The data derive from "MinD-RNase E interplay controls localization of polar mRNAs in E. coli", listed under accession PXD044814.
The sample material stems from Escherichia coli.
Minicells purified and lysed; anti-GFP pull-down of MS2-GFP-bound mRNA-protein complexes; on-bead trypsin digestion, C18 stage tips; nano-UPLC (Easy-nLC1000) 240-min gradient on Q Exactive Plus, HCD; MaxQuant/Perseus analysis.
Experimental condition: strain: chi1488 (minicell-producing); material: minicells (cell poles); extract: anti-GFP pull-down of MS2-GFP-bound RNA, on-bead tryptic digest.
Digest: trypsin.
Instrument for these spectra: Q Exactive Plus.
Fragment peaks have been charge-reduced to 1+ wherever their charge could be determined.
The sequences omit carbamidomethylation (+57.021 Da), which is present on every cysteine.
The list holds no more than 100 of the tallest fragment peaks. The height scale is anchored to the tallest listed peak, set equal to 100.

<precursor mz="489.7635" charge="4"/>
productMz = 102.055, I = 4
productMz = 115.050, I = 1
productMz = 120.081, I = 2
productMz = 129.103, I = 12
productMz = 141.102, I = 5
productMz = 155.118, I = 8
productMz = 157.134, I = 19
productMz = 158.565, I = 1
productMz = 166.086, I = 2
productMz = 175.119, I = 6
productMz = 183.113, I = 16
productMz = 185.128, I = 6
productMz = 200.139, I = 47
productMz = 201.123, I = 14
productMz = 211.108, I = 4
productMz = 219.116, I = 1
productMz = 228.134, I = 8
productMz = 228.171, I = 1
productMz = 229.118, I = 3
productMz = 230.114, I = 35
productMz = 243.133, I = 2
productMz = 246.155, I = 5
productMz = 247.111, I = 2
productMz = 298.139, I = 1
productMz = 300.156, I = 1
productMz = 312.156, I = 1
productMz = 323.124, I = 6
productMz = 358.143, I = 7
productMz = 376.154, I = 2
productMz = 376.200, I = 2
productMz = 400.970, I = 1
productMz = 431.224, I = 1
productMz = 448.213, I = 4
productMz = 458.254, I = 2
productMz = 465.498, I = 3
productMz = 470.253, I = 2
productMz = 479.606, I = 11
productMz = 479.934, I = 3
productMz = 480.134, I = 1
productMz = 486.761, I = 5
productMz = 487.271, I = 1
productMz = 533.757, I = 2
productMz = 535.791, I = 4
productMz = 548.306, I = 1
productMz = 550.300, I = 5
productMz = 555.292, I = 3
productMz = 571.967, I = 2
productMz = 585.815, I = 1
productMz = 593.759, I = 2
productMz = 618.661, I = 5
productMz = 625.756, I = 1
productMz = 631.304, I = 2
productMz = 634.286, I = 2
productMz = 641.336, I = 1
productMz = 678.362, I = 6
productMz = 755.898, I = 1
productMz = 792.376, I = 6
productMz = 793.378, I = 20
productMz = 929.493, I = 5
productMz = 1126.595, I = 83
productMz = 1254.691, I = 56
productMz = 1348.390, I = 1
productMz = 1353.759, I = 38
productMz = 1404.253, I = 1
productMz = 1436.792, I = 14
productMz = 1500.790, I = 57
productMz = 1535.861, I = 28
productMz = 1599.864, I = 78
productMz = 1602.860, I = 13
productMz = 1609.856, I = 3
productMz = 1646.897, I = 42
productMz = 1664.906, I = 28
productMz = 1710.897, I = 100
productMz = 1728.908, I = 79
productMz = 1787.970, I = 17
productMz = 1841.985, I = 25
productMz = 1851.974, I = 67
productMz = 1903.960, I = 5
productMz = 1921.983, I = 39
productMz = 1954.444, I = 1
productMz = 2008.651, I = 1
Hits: {"NLEVM(+15.99)VKGPGPGRESTIR": "99%"}
Modifications: oxidation on M5; Mass error: -0.5 ppm; Share of listed intensity explained: 63%; Bonds covered: 10 of 17; Taxon: Escherichia coli; Precursor neutral mass: 1955.025 Da; Order taken from the database: G8-P9, P11-I17
Peak identities:
- y16-H2O, 1710.897
- y11, 1126.595
- y16, 1728.908
- y15, 1599.864
- y14, 1500.790
- y12, 1254.691
- a2, 200.139
- y13, 1353.759
- y15-CH4SO, 1535.861
- y16-CH4SO, 1664.906
- y17, 1841.985
- y14-CH4SO, 1436.792
- internal-EV-CO, 201.123
- b2, 228.134
- internal-EVM(+15.99)-H2O, 358.143
- y1, 175.119
- y9²⁺, 486.761
- b2-NH3, 211.108
- Imm-E, 102.055
- y11-NH3²⁺, 555.292
- internal-EV, 229.118
- y11³⁺, 376.200
- internal-EVM(+15.99), 376.154
- y8²⁺, 458.254
- internal-VM(+15.99), 247.111
- internal-LE, 243.133
- internal-VM(+15.99)-CO, 219.116
- internal-VK, 228.171